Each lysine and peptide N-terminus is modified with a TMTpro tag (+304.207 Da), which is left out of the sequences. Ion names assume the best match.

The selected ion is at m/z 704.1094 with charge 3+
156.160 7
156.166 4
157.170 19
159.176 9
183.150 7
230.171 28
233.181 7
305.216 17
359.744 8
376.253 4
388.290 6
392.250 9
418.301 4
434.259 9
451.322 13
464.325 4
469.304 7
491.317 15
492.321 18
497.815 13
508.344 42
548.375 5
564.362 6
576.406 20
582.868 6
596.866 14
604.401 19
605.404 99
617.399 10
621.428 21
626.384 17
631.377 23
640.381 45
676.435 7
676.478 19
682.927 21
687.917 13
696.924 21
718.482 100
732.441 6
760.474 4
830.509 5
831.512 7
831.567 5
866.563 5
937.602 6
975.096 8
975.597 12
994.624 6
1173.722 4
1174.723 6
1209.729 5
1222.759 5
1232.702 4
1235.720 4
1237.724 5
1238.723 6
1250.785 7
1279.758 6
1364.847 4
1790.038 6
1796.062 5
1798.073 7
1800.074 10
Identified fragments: 305.216 tag ion; 359.744 y4²⁺; 434.259 b1; 451.322 y1; 469.304 b3²⁺; 491.317 y2-NH3; 497.815 b4²⁺; 508.344 y2; 596.866 b6²⁺; 604.401 y3-NH3; 621.428 y3; 631.377 b7-H2O²⁺; 640.381 b7²⁺; 687.917 b8-H2O²⁺; 696.924 b8²⁺; 718.482 y4; 830.509 b11²⁺; 831.567 y5; 866.563 b2; 937.602 b3; 994.624 b4; 1173.722 y9; 1174.723 b6-H2O; 1279.758 b7
Putative peptide: EKAGPTSLPLGK, 0.99
Mods: only the fixed ones | Formula: C77[13C]21H167N17[15N]6O26 | Precursor mass error: +4.0 ppm | Explained intensity: 49% | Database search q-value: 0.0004 | Neutral mass: 2109.306 Da | Order not fixed by the main ion series: P5-T6

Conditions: The origin of the sample is Mus musculus. Sample conditions: run type: fraction series; material: cerebellum; fraction: 20. The proteins had been digested by trypsin. Acquisition details: instrument Orbitrap Exploris 480, fragmentation HCD.